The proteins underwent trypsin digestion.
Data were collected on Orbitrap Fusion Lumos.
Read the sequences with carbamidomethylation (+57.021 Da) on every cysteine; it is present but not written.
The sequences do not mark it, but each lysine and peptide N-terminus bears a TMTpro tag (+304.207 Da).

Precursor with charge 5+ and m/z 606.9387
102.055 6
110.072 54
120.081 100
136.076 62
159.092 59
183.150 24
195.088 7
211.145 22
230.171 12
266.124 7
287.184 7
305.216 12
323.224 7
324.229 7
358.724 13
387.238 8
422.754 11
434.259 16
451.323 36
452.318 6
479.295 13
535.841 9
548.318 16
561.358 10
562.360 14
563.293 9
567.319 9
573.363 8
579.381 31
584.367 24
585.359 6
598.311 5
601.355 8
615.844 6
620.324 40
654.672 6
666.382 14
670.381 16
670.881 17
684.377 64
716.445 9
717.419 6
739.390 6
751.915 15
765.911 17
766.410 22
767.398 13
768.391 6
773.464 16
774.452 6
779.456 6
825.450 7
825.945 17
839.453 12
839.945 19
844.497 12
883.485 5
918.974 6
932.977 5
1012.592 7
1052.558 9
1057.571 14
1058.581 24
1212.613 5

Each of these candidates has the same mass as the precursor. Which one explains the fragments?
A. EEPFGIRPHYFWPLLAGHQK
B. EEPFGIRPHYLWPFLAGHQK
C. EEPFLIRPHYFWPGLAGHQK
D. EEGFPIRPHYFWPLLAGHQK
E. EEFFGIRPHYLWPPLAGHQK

D, i.e. EEGFPIRPHYFWPLLAGHQK. Count of matched b and y ions: 18 for A, 16 for B, 11 for C, 20 for D and 12 for E.

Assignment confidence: high
Peaks accounted for: y(1) (451.323), y(2) (579.381), y(3) (716.445), y(3)^2 (358.724), y(4) (773.464), y(4)^2 (387.238), y(5) (844.497), y(5)^2 (422.754), y(6)^2 (479.295), y(7)^2 (535.841), y(8)^2 (584.367), b(1) (434.259), b(2) (563.293), b(3) (620.324), b(4) (767.398), b(7)^2 (567.319), b(8)^2 (615.844), b(9)^2 (684.377), b(10)^2 (765.911), b(11)^2 (839.453), y(2)-NH3 (562.360), PI-CO internal (183.150), GH internal (195.088), PI internal (211.145), HQ internal (266.124), PLL internal (324.229), imm E (102.055), imm H (110.072), imm F (120.081), imm Y (136.076), imm W (159.092), cleaved tag (305.216), b(10)^2 13C (766.410)